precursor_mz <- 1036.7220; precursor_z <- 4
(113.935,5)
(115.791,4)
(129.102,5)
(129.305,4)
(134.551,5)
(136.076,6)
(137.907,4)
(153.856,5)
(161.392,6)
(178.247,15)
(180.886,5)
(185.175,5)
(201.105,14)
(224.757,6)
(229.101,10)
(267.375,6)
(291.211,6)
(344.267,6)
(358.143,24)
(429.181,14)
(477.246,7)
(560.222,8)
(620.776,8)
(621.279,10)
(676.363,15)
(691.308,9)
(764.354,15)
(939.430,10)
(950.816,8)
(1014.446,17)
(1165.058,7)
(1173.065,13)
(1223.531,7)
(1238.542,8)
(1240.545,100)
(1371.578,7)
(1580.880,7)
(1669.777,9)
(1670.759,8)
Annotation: y4 (477.246), y7 (764.354), y9 (1014.446), y11 (1240.545), y11++ (620.776), y12 (1371.578), b7 (691.308), b9 (939.430), b16 (1669.777), b22++ (1173.065), y11-NH3 (1223.531), b12-NH3 (1238.542), int PM-CO (201.105), int PM (229.101), int PME (358.143), int PMEA (429.181), int PMEAM (560.222), immonium Y (136.076), y11++ M+1 (621.279)
Possible sequences:
  HPINDGGTFC(+57.02)GVSDLVDKYGLVPMEAMPESYSAENTSR, probability 0.60
Measured neutral mass: 4142.859 Da

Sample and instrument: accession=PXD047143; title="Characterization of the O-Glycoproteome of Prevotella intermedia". This one is from Prevotella intermedia ATCC 25611 = DSM 20706. Sample details: strain: ATCC 25611. Cleavage enzyme: trypsin. MS used: Orbitrap Fusion Lumos.